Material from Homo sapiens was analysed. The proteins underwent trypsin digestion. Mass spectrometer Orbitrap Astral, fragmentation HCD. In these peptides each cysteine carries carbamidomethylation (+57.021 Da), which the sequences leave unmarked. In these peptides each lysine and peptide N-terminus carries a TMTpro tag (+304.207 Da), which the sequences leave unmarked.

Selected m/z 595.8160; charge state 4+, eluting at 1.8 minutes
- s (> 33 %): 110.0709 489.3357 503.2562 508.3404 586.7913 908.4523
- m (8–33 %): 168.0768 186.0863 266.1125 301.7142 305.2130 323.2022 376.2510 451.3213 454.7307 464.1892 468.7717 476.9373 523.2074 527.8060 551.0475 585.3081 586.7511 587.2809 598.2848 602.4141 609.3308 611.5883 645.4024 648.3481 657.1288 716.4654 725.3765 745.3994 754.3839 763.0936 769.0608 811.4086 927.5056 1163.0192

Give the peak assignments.
110.0709  imm. H
305.2130  intact tag
323.2022  y3^2
376.2510  b1
451.3213  y1
464.1892  HYY internal
489.3357  b2
508.3404  y2
527.8060  b7^2
602.4141  b3
609.3308  b8^2
645.4024  y3
716.4654  b4

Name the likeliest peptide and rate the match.
ALLNNSHYYHM[Oxidation]AHGK
Chance of being right: 99%

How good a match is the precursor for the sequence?
The error is -2.3 ppm relative to the theoretical m/z of 595.8174.

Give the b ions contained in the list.
b1, b2, b3, b4, b7 and b8.